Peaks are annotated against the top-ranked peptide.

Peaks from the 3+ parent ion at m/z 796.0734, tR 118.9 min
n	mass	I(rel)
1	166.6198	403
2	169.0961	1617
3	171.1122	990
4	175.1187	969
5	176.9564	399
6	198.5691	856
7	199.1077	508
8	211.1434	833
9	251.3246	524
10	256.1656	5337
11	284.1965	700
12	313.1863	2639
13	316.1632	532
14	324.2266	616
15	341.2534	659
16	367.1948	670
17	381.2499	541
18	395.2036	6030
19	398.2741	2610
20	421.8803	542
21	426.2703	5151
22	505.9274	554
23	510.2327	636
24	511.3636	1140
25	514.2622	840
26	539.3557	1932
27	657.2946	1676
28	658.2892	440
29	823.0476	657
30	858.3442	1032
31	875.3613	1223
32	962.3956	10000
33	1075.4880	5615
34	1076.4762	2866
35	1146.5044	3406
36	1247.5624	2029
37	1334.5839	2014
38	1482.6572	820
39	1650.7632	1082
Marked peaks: 175.1187: y1 +R; 395.2036: y3 +GY; 510.2327: y4 +D; 657.2946: y5 +F; 875.3613: y6 +W[Dioxidation]; 962.3956: y7 +S; 1075.4880: y8 +L; 1146.5044: y9 +A; 1247.5624: y10 +T; 1334.5839: y11 +S; 256.1656: b3 +AAL; 426.2703: b5 +LG; 539.3557: b6 +I; 858.3442: y6-NH3; 398.2741: a5; 169.0961: PA internal; 171.1122: LG internal; 199.1077: PT internal; 211.1434: IP internal; 284.1965: LLG internal; 316.1632: PAF internal; 367.1948: PTPA internal; 381.2499: LGIP internal; 514.2622: PTPAF internal
First choice: AALLGIPTPAFSTALSW[Dioxidation]FDGYR
Probability correct: 90%
PTMs: dioxidation on W17
Calculated monoisotopic mass: 2385.2005 Da
Mass error: -0.9 ppm
Cleavages seen: 13 of 21

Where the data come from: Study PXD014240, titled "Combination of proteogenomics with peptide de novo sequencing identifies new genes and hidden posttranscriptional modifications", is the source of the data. The material is from Sordaria macrospora. The sample: strain: R19027 (wild type); genotype: wild type; genome: PRJNA391581; material: mycelium; time: 7 days; medium: BMM liquid medium; method: trypsin digestion, pH 8. Protease for the digest: trypsin.